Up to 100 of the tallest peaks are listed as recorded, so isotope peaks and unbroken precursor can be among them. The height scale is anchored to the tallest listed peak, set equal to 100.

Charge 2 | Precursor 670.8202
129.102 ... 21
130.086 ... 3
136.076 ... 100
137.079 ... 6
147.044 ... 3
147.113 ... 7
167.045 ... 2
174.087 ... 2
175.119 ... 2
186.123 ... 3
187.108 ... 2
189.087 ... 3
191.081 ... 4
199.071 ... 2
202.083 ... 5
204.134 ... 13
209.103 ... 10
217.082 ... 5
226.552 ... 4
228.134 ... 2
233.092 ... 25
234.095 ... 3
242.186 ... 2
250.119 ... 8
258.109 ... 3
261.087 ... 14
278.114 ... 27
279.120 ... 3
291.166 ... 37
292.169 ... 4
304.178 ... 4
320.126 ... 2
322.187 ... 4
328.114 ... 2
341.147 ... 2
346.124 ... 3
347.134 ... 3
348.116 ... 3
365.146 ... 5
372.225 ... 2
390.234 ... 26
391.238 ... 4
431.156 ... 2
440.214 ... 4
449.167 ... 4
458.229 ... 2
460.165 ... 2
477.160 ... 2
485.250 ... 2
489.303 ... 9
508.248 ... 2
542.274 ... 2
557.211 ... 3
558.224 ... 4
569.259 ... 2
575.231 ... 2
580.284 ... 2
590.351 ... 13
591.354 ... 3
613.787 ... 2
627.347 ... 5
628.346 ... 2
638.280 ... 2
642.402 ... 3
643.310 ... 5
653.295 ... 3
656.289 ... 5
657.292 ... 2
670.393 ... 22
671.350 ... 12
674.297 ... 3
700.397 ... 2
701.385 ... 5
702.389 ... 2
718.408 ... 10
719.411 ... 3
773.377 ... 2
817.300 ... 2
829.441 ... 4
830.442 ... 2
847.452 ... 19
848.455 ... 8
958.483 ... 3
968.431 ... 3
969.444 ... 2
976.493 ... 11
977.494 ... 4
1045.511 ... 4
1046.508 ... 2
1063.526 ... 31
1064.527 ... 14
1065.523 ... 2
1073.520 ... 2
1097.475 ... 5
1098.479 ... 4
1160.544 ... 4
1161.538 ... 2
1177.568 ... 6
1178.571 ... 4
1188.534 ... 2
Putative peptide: YNSEEQTVVSGK
P(correct): 99%
Other possibilities: n/a
Monoisotopic mass: 1339.6256 Da
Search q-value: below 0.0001
Organism: Fervidobacterium pennivorans
Residues the ladder does not order: none
Fragment assignments: 129.10 y1-H2O; 130.09 y1-NH3; 136.08 Y immonium; 137.08 Y immonium isotope; 147.11 y1; 174.09 int NS-CO; 186.12 y2-H2O; 187.11 y2-NH3; 189.09 int SE-CO; 199.07 int SE-H2O; 202.08 int NS; 204.13 y2; 217.08 int SE; 250.12 a2; 258.11 int EQ; 261.09 b2-NH3; 278.11 b2; 279.12 b2 isotope; 291.17 y3; 292.17 y3 isotope; 328.11 int SEE-H2O; 346.12 int SEE; 347.13 b3-H2O; 348.12 b3-NH3; 365.15 b3; 372.23 y4-H2O; 390.23 y4; 391.24 y4 isotope; 460.17 int NSEE; 477.16 b4-NH3; 489.30 y5; 580.28 y11-H2O++; 590.35 y6; 591.35 y6 isotope; 700.40 y7-H2O; 701.39 y7-NH3; 702.39 y7-NH3 isotope; 718.41 y7; 719.41 y7 isotope; 829.44 y8-H2O; 830.44 y8-H2O isotope; 847.45 y8; 848.46 y8 isotope; 958.48 y9-H2O; 976.49 y9; 977.49 y9 isotope; 1045.51 y10-H2O; 1046.51 y10-H2O isotope; 1063.53 y10; 1064.53 y10 isotope; 1065.52 y10 2nd isotope; 1160.54 y11-NH3; 1161.54 y11-NH3 isotope; 1177.57 y11; 1178.57 y11 isotope

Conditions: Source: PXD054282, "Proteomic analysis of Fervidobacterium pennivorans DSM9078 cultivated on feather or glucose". The sample was prepared from Fervidobacterium pennivorans DSM 9078. Recorded for this sample: strain: DSM 9078; genome: CP003260. Proteins were subjected to digestion with trypsin. Source instrument: Orbitrap Exploris 480.